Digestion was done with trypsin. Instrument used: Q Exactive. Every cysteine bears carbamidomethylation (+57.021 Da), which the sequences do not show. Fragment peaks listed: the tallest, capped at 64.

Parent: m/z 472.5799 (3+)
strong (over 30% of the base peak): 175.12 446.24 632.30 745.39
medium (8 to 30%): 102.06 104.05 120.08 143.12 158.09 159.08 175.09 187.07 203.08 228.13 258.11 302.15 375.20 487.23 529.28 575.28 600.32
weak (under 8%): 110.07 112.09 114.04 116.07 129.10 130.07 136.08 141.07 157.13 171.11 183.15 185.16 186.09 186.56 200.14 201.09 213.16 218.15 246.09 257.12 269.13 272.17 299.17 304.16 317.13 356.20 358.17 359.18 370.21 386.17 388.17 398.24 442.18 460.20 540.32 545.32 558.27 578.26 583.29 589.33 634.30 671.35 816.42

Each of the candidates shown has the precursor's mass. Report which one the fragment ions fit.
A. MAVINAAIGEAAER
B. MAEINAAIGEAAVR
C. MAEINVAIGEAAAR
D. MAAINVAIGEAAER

The answer is MAVINAAIGEAAER, option A. How many b and y ions match? 13 for A, 2 for B, 2 for C and 11 for D.

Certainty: 99%
Ions assigned: y6 = 632.30; y4 = 446.24; y1 = 175.12; y7 = 745.39; immonium M = 104.05; b6 = 600.32; b2 = 203.08; internal GE = 187.07; y3 = 375.20; b3 = 302.15; a2 = 175.09; y5 = 575.28; immonium E = 102.06; y1-NH3 = 158.09; b5 = 529.28; internal AV-CO = 143.12; internal GE-CO = 159.08; internal IN = 228.13; internal GEA = 258.11; internal AV = 171.11; internal INA = 299.17; b7 = 671.35; internal NAA = 257.12; y8 = 816.42; y2 = 304.16; internal VI-CO = 185.16; internal IN-CO = 200.14; immonium R-NH3 = 112.09; internal INAA = 370.21; internal NA = 186.09; internal AVIN = 398.24; b6-NH3 = 583.29; internal VI = 213.16; internal EA = 201.09; y3-NH3 = 358.17